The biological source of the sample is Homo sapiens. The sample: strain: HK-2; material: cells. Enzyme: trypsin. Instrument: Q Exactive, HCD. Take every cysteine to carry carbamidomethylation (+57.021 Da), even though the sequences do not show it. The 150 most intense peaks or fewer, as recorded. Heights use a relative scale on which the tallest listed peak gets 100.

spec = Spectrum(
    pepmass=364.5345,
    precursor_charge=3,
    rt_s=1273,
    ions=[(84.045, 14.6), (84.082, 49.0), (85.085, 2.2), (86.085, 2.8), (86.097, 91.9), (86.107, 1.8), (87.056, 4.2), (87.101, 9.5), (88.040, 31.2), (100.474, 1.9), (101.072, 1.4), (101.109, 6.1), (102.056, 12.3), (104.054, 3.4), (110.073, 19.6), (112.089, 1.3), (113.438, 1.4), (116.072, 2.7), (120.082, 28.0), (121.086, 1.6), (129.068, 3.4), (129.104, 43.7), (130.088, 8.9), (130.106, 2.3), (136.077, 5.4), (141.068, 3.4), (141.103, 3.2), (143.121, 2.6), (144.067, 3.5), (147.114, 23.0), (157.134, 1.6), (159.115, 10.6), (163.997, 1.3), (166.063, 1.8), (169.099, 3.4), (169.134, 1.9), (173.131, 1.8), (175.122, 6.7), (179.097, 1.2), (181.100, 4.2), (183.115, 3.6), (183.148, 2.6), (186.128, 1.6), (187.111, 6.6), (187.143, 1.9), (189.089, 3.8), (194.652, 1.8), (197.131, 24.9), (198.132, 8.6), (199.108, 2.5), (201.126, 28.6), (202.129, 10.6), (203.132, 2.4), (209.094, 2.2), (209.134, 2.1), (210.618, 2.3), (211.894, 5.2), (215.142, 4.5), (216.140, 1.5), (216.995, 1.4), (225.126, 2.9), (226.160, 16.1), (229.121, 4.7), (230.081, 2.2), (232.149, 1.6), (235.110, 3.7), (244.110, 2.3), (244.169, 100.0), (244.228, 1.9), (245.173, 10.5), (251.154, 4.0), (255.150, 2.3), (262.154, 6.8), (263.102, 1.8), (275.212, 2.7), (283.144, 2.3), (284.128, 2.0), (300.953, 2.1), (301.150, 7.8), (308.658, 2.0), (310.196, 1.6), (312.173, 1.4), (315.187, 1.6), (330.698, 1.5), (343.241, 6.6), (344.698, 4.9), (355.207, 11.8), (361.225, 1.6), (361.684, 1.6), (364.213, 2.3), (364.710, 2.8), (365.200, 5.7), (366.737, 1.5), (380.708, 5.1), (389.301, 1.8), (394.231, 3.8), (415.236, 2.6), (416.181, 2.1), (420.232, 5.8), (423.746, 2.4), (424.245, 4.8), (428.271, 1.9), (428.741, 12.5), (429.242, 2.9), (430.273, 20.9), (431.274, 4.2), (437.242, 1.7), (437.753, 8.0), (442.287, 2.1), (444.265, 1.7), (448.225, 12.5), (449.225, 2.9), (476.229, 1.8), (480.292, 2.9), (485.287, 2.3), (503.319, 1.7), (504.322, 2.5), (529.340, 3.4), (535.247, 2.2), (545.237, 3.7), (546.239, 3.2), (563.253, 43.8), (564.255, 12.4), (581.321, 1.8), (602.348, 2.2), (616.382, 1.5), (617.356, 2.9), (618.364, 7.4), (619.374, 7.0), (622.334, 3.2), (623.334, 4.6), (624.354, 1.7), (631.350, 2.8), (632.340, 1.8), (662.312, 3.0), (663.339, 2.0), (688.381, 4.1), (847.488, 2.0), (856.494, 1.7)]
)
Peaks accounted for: 84.082: imm K-NH3; 85.085: imm K-NH3 iso1; 88.040: imm D; 101.109: a1+; 120.082: imm F; 121.086: imm F iso1; 129.104: y1-H2O+; 130.088: y1-NH3+; 130.106: y1-H2O+ iso1; 147.114: y1+; 169.099: b2-NH3+; 186.128: b2+; 226.160: y2-H2O+; 244.169: y2+; 245.173: y2+ iso1; 283.144: b3-H2O+; 284.128: b3-NH3+; 301.150: b3+; 343.241: y3+; 420.232: a4+; 430.273: y4+; 431.274: y4+ iso1; 448.225: b4+; 449.225: b4+ iso1; 529.340: y5+; 545.237: b5-H2O+; 563.253: b5+; 564.255: b5+ iso1; 662.312: b6+
Proposed peptides:
- KGDFDVSVPK (very strong)
Molecular formula: C49H78N12O16 | Calculated mass: 1090.5659 Da | Error: +14.4 ppm | Explained intensity: 46% | From protein: Neuroblast differentiation-associated protein AHNAK (AHNAK, Q09666) | Protein positions: 4864-4873 | Protein's organism: Homo sapiens | Residues the ladder does not order: K1-G2